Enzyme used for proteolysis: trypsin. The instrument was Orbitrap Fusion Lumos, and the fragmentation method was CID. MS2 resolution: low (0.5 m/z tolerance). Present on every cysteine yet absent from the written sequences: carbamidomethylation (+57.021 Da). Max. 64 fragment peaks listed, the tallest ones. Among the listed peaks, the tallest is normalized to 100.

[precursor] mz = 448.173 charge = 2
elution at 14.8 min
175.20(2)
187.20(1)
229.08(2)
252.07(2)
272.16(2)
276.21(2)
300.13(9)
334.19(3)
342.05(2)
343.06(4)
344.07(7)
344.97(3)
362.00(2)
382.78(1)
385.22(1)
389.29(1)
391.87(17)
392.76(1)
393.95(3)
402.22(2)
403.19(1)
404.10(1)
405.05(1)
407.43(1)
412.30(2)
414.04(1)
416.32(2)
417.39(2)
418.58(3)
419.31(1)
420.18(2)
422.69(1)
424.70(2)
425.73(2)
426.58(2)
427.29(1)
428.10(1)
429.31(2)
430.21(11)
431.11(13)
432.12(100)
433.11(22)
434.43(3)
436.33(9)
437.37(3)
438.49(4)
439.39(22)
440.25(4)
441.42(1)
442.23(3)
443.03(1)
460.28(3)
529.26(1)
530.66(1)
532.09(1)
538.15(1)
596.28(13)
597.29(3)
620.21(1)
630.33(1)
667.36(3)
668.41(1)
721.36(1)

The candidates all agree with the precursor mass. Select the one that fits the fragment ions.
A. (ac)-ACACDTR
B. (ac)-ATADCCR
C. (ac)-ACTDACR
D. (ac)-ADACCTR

The answer is D, (ac)-ADACCTR. The b and y ion matches total 6 for A, 3 for B, 3 for C and 12 for D.

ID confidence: 99%
Fragment matches:
175.20 → y1
276.21 → y2
300.13 → b3
334.19 → y5++
391.87 → y6++
436.33 → y3
437.37 → y3 isotope
439.39 → prec-H2O++
442.23 → b4-H2O
460.28 → b4
596.28 → y4
597.29 → y4 isotope
667.36 → y5
668.41 → y5 isotope